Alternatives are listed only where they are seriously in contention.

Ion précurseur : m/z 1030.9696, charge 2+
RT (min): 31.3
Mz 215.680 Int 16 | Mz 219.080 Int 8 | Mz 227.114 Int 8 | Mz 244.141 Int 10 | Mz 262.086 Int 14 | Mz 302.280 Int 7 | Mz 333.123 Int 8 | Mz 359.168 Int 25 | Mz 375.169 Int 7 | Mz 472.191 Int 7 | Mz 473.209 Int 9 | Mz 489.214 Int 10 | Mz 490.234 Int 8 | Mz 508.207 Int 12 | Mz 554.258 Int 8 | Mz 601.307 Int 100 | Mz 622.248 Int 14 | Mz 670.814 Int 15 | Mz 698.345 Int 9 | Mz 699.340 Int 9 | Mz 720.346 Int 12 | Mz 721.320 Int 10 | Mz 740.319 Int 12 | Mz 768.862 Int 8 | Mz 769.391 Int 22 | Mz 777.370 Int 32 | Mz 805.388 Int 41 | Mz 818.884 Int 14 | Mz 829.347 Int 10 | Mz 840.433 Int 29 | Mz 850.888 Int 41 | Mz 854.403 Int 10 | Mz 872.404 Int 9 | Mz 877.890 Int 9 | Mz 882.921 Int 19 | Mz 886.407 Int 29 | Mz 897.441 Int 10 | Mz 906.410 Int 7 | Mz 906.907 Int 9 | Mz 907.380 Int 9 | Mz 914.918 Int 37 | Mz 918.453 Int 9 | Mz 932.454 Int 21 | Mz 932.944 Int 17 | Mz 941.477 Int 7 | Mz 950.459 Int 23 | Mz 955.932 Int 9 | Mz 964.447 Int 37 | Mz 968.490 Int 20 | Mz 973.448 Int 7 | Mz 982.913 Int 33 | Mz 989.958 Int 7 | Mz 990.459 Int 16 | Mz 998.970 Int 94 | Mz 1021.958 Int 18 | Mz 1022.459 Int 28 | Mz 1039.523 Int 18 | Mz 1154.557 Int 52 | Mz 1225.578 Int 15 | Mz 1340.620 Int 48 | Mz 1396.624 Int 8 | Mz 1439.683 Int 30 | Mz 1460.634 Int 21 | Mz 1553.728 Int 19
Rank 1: SRN[+0.9840]GGKPAAGAADADVNM[+15.9949]AGVD, 0.98
Monoisotopic mass: 2059.9229 Da
Intensity explained: 72%
Cleavages seen: 17 of 21
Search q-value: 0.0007
Protein match: 50S ribosomal protein L24, chloroplastic (Esi_0091_0005, D7G8N0)
Protein positions: 150-171
Species: Ectocarpus siliculosus
Residues the ladder does not order: S1-R2, P7-A8, G10-A11
Peak assignments: 508.21 [y5] | 622.25 [y6] | 721.32 [y7] | 907.38 [y9] | 1460.63 [y16] | 244.14 [b2] | 359.17 [b3] | 473.21 [b5] | 601.31 [b6] | 769.39 [b8] | 840.43 [b9] | 968.49 [b11] | 1039.52 [b12] | 1154.56 [b13] | 1225.58 [b14] | 1340.62 [b15] | 670.81 [b15^2] | 1439.68 [b16] | 720.35 [b16^2] | 1553.73 [b17] | 777.37 [b17^2] | 850.89 [b18^2] | 886.41 [b19^2] | 914.92 [b20^2] | 964.45 [b21^2] | 227.11 [b2-NH3] | 768.86 [b17-NH3^2] | 877.89 [b19-NH3^2] | 906.41 [b20-NH3^2] | 955.93 [b21-NH3^2] | 998.97 [p-CH4SO^2] | 1021.96 [p-H2O^2] | 1022.46 [p-NH3^2] | 219.08 [internal-M[+15.9949]A] | 262.09 [internal-NM[+15.9949]] | 333.12 [internal-NM[+15.9949]A] | 375.17 [internal-M[+15.9949]AGV] | 906.91 [b20-NH3^2 isotope]

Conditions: Biological source: Ectocarpus siliculosus. Recorded for this sample: strain: Ec32; material: histones from isolated nuclei; extract: acid-extracted histones, SDS-PAGE gel band, protease digest. The digesting enzyme was trypsin. Instrument: Q Exactive HF-X (fragmentation by HCD).